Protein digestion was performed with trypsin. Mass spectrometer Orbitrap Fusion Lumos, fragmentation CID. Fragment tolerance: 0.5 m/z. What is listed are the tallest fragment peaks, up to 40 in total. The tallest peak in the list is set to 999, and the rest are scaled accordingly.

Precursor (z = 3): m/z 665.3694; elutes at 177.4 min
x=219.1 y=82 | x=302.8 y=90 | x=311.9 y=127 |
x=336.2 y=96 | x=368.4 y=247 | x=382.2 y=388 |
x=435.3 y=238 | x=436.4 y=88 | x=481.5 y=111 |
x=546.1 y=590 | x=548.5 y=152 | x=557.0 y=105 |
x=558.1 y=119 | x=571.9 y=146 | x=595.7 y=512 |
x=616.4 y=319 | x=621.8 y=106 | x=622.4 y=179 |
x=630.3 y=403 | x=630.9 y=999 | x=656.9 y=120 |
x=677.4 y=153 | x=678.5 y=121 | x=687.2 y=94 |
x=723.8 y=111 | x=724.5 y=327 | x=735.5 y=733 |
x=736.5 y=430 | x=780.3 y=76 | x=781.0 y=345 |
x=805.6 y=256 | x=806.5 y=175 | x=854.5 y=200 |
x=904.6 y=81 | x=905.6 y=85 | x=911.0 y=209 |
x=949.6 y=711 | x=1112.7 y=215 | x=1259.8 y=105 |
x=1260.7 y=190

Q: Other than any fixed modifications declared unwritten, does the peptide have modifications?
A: Yes. Modification entry: a TMT 6/10/11-plex tag on the N-terminus.

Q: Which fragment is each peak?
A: 435.3: y3, 548.5: y4, 677.4: y5, 805.6: y6, 904.6: y7, 1259.8: y10, 630.3: y10^2+, 687.2: y11^2+, 557.0: y14^3+, 622.4: b4, 311.9: b4^2+, 735.5: b5, 368.4: b5^2+, 481.5: b7^2+, 546.1: b8^2+, 595.7: b9^2+, 723.8: b11^2+, 780.3: b12^2+, 736.5: b5 13C

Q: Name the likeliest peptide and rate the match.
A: [TMT6plex]-PHSALPEEVQELFIR
Confidence: 99%

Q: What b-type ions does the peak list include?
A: b4, b5, b7, b8, b9, b11 and b12.

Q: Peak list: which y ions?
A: y3, y4, y5, y6, y7, y10, y11 and y14.

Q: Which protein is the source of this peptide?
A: ATPase family AAA domain-containing protein 2 (ATAD2, Q6PL18), residues 899 to 913.